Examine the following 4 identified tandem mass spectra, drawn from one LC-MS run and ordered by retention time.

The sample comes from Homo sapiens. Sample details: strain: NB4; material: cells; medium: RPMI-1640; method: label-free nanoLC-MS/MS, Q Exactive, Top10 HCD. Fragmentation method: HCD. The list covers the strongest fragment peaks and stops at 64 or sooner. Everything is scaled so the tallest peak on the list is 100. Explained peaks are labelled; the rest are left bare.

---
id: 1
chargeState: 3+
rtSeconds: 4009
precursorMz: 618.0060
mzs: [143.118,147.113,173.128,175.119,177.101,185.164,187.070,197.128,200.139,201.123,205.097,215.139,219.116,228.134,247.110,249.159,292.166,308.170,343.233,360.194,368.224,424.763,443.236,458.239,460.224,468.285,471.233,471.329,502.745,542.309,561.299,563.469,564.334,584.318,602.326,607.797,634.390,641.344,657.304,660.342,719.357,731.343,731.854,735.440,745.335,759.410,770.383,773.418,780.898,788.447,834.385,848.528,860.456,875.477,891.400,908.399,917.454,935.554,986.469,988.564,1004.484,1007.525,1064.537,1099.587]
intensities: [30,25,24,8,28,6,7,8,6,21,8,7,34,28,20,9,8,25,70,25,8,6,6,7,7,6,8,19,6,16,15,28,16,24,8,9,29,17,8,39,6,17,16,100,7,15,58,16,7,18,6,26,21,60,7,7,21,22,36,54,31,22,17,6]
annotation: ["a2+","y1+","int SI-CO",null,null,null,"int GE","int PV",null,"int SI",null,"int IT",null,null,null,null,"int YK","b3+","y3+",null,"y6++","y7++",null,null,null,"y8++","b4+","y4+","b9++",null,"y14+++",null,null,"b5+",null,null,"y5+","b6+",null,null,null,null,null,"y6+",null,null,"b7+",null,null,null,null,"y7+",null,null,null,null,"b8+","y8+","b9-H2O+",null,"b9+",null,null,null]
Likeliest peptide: IGHYLGEFSITYKPVK
Estimated probability: 99%
Protein match: Small ribosomal subunit protein uS19 (RPS15, P62841)

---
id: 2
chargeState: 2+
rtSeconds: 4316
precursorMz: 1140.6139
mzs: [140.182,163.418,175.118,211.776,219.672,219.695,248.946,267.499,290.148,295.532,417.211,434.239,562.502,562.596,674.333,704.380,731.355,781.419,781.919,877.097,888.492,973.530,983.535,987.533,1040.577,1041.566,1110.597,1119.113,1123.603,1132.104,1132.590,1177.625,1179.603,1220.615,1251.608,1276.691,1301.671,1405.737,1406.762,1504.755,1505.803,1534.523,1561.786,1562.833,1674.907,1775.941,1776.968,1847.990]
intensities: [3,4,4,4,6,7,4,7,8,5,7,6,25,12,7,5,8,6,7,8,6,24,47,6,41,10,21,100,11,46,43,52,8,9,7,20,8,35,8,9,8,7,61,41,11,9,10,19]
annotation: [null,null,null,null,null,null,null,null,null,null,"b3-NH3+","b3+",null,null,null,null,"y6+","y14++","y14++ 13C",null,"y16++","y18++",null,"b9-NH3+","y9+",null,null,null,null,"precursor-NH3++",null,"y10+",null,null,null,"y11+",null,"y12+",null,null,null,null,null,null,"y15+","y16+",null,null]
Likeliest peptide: (carb)-KYVATLGVEVHPLVFHTNRG
Estimated probability: 95%
Protein match: GTP-binding nuclear protein Ran (RAN, P62826)

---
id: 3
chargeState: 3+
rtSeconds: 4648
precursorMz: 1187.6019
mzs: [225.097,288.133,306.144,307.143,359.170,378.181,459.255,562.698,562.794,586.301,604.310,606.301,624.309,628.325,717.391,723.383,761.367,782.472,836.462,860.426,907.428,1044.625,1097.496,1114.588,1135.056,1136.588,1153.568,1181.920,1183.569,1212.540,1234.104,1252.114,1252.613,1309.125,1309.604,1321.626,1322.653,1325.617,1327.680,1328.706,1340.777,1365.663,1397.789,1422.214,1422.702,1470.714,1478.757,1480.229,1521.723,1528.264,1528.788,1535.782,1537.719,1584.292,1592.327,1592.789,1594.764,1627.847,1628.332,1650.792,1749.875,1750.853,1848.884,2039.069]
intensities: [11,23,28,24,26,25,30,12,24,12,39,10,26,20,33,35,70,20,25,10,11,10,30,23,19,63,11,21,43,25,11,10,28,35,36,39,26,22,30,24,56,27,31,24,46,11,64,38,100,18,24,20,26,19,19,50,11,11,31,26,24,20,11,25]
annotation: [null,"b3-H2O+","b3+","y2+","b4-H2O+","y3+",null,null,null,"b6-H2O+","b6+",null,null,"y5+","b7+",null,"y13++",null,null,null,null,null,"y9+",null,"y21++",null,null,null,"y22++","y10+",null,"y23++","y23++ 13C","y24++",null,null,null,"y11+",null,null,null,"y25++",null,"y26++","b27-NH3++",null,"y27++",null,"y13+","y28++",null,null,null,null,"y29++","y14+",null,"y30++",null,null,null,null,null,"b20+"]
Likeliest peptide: GFTAQVIILNHPGQISAGYAPVLDC(cam)HTAHIAC(cam)K at M+1
Estimated probability: 90%
Protein match: Elongation factor 1-alpha 1 (EEF1A1, P68104)

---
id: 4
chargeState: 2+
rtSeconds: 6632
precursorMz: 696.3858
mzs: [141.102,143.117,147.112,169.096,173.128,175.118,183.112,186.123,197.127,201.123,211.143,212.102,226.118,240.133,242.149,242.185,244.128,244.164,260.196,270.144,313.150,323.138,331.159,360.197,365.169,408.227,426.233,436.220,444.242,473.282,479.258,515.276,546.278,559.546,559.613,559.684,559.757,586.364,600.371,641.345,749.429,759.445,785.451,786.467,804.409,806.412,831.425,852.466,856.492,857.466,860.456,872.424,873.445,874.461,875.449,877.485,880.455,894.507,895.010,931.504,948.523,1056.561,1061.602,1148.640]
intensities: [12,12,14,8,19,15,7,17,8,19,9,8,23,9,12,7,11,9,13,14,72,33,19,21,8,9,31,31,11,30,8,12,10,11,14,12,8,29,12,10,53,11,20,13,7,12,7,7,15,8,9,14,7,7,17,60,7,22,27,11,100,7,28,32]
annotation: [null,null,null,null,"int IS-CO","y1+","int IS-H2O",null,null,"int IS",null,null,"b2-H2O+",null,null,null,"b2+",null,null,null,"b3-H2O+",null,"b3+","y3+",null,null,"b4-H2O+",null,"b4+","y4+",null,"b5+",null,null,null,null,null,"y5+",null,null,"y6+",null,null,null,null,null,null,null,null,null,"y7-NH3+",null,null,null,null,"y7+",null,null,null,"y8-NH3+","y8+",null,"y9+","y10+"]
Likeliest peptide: (carb)-SISLAQYLINAR
Estimated probability: 99%
Protein match: Poly(rC)-binding protein 1 (PCBP1, Q15365)